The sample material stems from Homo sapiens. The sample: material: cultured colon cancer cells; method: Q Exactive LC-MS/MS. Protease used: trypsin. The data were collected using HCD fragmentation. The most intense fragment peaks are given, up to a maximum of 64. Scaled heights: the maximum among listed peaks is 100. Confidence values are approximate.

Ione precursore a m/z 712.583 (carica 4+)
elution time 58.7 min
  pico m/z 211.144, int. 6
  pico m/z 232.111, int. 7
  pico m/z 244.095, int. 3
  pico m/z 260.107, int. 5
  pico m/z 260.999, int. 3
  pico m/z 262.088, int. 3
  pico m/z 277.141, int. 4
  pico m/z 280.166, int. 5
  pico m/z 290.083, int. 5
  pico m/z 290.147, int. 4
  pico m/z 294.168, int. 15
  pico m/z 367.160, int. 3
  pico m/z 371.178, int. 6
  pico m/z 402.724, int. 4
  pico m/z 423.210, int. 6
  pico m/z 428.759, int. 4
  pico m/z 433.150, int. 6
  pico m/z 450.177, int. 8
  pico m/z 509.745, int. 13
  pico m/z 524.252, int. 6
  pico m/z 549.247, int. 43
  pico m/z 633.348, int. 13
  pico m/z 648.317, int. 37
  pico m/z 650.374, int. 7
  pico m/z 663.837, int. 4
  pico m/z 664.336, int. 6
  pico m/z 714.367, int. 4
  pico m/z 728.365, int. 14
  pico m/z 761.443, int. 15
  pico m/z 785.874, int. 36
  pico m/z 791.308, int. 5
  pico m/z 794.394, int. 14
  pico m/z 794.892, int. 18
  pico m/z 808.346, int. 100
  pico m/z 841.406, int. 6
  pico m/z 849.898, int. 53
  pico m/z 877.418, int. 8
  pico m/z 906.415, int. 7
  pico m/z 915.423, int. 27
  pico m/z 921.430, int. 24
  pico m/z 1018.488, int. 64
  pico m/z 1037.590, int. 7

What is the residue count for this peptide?
Peptide length = 22 residues.

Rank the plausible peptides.
HREPLKLYC(+57.02)EEDQMPIC(+57.02)VVC(+57.02)DR 99%

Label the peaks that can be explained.
ion	m/z
y6	808.346
y8	1018.488
b13²⁺	849.898
y4	549.247
y5	648.317
b12²⁺	785.874
b14²⁺	915.423
y7	921.430
b2	294.168
b6	761.443
b11²⁺	728.365
b5	633.348
y8²⁺	509.745
y3	450.177
b8	1037.590
b14-H2O²⁺	906.415
int. QM-CO	232.111
int. PL	211.144
b3	423.210
b10²⁺ 13C	664.336
int. PIC(+57.02)	371.178
y3-NH3	433.150
b12³⁺	524.252
int. QM	260.107
int. C(+57.02)E	290.083
b10²⁺	663.837
b7-H2O²⁺	428.759
y2	290.147
b2-NH3	277.141
int. C(+57.02)E-CO	262.088
int. DQ	244.095

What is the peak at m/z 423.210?
Ion b3 is the peak at m/z 423.210: the first 3 residues (HRE), charge 1+.

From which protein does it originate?
Zinc finger protein RFP (TRIM27, P14373), residues 99 to 120.

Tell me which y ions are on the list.
y2, y3, y4, y5, y6, y7 and y8.

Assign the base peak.
At m/z 808.346: y6, corresponding to the last 6 residues (CVVCDR), charge 1+.